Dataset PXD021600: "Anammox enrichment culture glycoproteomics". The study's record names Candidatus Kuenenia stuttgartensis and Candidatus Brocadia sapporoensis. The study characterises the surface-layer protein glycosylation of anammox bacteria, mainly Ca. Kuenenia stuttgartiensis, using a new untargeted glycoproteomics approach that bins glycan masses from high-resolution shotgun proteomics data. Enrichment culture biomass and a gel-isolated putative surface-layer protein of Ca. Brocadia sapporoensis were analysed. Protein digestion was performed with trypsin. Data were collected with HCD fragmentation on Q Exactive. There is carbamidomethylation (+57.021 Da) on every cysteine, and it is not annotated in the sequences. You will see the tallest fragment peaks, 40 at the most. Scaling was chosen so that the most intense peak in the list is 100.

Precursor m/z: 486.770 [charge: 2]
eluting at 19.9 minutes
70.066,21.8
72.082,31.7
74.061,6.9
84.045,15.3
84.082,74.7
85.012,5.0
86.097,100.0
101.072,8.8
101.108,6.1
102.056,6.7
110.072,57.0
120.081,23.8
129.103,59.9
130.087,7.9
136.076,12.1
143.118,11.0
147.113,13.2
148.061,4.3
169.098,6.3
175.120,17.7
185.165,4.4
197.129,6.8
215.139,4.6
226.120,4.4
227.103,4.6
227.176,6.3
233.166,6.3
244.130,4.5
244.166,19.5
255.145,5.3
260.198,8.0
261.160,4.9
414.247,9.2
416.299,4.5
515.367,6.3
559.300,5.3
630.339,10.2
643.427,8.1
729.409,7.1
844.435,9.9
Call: KDVAWTPR, fairly confident
Monoisotopic mass: 971.5189 Da
Matched intensity: 33%
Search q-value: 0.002
Specificity: one end was not made by the enzyme
Stretches of unproven order: W5-P7
Assigned peaks: {"y1": 175.120, "y4": 559.300, "y5": 630.339, "y6": 729.409, "y7": 844.435, "b2": 244.130, "y2-NH3": 255.145, "b2-H2O": 226.120, "b2-NH3": 227.103, "a1": 101.108, "P immonium": 70.066, "V immonium": 72.082, "T immonium": 74.061, "K-NH3 immonium": 84.082}